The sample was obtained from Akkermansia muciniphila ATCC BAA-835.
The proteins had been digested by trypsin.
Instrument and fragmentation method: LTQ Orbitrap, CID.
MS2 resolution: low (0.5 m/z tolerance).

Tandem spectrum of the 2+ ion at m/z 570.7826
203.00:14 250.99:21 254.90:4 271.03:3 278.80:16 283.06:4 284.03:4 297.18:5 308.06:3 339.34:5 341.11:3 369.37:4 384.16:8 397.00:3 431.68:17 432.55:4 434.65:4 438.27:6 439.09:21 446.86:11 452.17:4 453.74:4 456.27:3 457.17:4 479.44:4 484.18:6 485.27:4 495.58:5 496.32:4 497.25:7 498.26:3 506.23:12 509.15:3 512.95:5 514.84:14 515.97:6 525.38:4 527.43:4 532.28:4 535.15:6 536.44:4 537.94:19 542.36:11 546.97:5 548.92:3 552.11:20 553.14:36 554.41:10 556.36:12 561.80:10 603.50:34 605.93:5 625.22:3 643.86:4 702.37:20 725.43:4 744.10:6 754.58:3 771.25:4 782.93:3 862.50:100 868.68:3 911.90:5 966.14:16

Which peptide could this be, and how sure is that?
- FMC(+57.02)VSDILR (confident, 99%)

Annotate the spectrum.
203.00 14 ?
250.99 21 a(2)
254.90 4 ?
271.03 3 y(2)-NH3
278.80 16 b(2)
283.06 4 ?
284.03 4 ?
297.18 5 ?
308.06 3 ?
339.34 5 ?
341.11 3 ?
369.37 4 ?
384.16 8 y(3)-NH3
397.00 3 ?
431.68 17 y(7)^2+
432.55 4 ?
434.65 4 ?
438.27 6 ?
439.09 21 b(3)
446.86 11 ?
452.17 4 ?
453.74 4 ?
456.27 3 ?
457.17 4 ?
479.44 4 ?
484.18 6 ?
485.27 4 ?
495.58 5 ?
496.32 4 ?
497.25 7 ?
498.26 3 ?
506.23 12 ?
509.15 3 ?
512.95 5 ?
514.84 14 ?
515.97 6 ?
525.38 4 ?
527.43 4 ?
532.28 4 ?
535.15 6 ?
536.44 4 ?
537.94 19 b(4)
542.36 11 ?
546.97 5 ?
548.92 3 ?
552.11 20 ?
553.14 36 ?
554.41 10 ?
556.36 12 ?
561.80 10 precursor-H2O^2+
603.50 34 y(5)
605.93 5 ?
625.22 3 b(5)
643.86 4 ?
702.37 20 y(6)
725.43 4 ?
744.10 6 ?
754.58 3 ?
771.25 4 ?
782.93 3 ?
862.50 100 y(7)
868.68 3 ?
911.90 5 ?
966.14 16 b(8)

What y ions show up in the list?
y5, y6 and y7.

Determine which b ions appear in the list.
b2, b3, b4, b5 and b8.